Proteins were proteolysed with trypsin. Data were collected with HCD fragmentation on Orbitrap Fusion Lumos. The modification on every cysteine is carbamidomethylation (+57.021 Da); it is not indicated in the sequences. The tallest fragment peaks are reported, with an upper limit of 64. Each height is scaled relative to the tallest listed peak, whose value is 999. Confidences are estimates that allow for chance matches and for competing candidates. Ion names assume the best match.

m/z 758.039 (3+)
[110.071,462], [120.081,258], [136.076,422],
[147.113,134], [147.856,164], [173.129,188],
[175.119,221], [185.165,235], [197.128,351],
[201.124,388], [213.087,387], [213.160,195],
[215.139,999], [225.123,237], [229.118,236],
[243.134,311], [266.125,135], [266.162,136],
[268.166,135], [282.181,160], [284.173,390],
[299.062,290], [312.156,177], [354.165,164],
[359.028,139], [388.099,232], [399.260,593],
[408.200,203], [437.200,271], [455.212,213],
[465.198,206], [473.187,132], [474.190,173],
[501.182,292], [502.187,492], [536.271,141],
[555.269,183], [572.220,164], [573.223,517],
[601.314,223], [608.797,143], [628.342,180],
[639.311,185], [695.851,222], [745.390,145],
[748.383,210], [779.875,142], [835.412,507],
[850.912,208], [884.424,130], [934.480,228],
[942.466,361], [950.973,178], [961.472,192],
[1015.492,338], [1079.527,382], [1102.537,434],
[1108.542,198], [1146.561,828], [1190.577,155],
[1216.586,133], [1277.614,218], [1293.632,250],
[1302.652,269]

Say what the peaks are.
y1 +K: 147.113
y2 +H: 284.173
y5 +SMV: 601.314
y6 +F: 748.383
y7 +S: 835.412
y8 +V: 934.480
y10 +PD: 1146.561
y11 +F: 1293.632
y13²⁺ +HQ: 779.875
y15²⁺ +AA: 850.912
y17²⁺ +TV: 950.973
y18²⁺ +E: 1015.492
b2 +EL: 243.134
y2-H2O: 266.162
y17-NH3²⁺: 942.466
b2-H2O: 225.123
b3-H2O: 354.165
b4-H2O: 455.212
b9-H2O: 961.472
b10-H2O: 1108.542
b10-NH3²⁺: 555.269
a2: 215.139
internal TV-CO: 173.129
internal TV: 201.124
internal PD: 213.087
internal HQ: 266.125
internal PDV: 312.156
internal AAHQ: 408.200
H immonium: 110.071
F immonium: 120.081

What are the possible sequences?
ELETVAAHQFPDVSFSMVHK
Chance of being right: 99%